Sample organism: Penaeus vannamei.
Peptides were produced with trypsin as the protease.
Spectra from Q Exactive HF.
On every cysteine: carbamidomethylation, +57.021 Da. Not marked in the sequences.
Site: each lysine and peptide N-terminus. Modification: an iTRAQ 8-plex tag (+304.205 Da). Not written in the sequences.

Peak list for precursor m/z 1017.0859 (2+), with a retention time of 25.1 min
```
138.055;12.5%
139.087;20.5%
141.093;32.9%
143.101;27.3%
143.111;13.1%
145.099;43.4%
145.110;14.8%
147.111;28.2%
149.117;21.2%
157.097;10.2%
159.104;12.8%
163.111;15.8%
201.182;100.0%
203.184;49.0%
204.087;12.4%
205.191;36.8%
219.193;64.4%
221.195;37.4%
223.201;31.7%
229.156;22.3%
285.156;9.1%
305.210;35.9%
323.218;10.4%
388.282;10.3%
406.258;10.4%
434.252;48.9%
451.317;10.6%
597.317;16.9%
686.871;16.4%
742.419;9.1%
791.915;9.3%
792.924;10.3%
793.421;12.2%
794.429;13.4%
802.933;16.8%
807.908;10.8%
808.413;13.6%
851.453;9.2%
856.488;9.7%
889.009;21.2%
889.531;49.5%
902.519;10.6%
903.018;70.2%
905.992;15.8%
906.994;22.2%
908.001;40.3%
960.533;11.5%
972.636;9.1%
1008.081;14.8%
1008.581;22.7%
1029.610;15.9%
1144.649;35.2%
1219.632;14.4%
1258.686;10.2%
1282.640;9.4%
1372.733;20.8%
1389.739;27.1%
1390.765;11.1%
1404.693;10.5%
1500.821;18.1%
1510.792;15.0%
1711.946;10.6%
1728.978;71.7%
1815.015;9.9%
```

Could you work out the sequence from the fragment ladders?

The precursor appears at m/z 1017.0859 with charge 2+; its neutral mass is 2032.157 Da.

The b series is read from the N-terminus and starts from a proton (1.007):
b1 434.252: +433.245 = E with the terminal +304.21
b2 597.317: +163.065 = Y
b3 1029.610: +432.293 = K(+304.21)
b4 1144.649: +115.039 = D
b5 1258.686: +114.037 = N
b6 1372.733: +114.047 = N
MH+ minus water minus the last b ion: 642.42 = unidentified residues

Combined: EYKDNN{642.42}. These steps give only the mass of each gap.

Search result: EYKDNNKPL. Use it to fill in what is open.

642.42 Da is K[iTRAQ8plex]PL, whose residues add up to 642.437.
Calculated mass 2032.172 Da; observed 2032.157 Da.

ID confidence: 0.99
Peaks accounted for:
229.156: y2
305.210: intact tag
406.258: a1
434.252: b1
597.317: b2
686.871: b6++
889.531: y5
903.018: b7++
1008.081: prec-H2O++
1008.581: prec-NH3++
1029.610: b3
1144.649: b4
1258.686: b5
1372.733: b6